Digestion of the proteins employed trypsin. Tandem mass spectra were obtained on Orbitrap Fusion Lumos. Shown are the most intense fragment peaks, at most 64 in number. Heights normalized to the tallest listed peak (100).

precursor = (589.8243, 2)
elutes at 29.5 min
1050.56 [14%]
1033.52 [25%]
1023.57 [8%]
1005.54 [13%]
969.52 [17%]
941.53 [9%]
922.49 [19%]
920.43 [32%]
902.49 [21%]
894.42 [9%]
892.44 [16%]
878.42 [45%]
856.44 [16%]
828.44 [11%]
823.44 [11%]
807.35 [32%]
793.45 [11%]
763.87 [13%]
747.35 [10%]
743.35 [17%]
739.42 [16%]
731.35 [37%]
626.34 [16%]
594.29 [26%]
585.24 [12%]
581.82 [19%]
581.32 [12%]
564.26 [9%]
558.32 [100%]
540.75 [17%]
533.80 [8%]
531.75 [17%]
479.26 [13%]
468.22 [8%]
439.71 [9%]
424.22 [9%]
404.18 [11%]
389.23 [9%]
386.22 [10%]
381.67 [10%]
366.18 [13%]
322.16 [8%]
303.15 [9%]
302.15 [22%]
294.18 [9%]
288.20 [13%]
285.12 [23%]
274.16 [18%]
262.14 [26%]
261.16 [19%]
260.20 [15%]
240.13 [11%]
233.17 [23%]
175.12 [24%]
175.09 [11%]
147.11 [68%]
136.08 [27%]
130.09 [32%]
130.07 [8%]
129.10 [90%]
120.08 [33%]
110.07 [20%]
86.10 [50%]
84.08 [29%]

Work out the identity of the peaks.
84.08 -> immonium K-NH3; 86.10 -> immonium L/I; 120.08 -> immonium F; 129.10 -> y1-H2O; 130.09 -> y1-NH3; 147.11 -> y1; 240.13 -> b2-NH3; 262.14 -> y2; 558.32 -> y5-NH3; 581.32 -> prec-NH3^2; 793.45 -> y7; 922.49 -> y8; 1033.52 -> y9-NH3; 1050.56 -> y9

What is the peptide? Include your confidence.
1) KQEFASLIDK	0.99

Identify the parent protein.
DUF4738 domain-containing protein (PIOMA14_I_0099, A0A0S3UGS0), residues 201 to 210; the same sequence is also encoded elsewhere (other genes: 5).

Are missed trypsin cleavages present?
Missed cleavages: 1; C-terminal to K1.

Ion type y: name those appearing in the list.
y1, y2, y7, y8 and y9.